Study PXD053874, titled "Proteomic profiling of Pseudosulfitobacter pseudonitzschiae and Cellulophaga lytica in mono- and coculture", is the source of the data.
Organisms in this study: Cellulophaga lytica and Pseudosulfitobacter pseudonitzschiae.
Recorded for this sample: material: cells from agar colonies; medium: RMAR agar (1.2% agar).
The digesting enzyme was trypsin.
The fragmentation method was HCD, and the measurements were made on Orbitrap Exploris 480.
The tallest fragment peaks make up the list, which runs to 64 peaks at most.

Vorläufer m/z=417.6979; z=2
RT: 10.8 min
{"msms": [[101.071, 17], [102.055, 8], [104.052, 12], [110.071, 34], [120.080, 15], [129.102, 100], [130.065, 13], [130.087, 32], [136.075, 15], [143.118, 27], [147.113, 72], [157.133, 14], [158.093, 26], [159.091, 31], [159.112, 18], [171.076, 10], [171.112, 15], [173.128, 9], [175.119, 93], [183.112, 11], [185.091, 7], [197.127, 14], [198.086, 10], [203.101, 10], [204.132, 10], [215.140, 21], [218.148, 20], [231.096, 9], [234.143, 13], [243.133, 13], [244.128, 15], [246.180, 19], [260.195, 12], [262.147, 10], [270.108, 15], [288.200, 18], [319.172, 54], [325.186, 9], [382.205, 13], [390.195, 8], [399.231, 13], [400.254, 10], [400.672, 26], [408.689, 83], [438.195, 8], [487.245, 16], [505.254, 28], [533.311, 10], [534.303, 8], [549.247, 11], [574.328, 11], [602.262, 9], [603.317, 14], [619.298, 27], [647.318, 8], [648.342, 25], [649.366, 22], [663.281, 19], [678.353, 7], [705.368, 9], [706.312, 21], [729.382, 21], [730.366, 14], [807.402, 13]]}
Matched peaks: y_1 at 175.119, y_2 at 262.147, y_3 at 319.172, y_4 at 505.254, y_5 at 619.298, y_1-NH3 at 158.093, y_4-H2O at 487.245, y_4-H2O^2 at 244.128, y_5-NH3 at 602.262, b_2-H2O at 198.086, a_1 at 101.071, parent-H2O^2 at 408.689, imm W at 159.091
Peptide candidates:
#1 QSNWGSR, 0.98
Modified residues: none
Elemental formula: C34H51N13O12
Matched intensity: 32%
Cleavages seen: 5 of 6
Observed mass: 833.381 Da
Order taken from the database: Q1-S2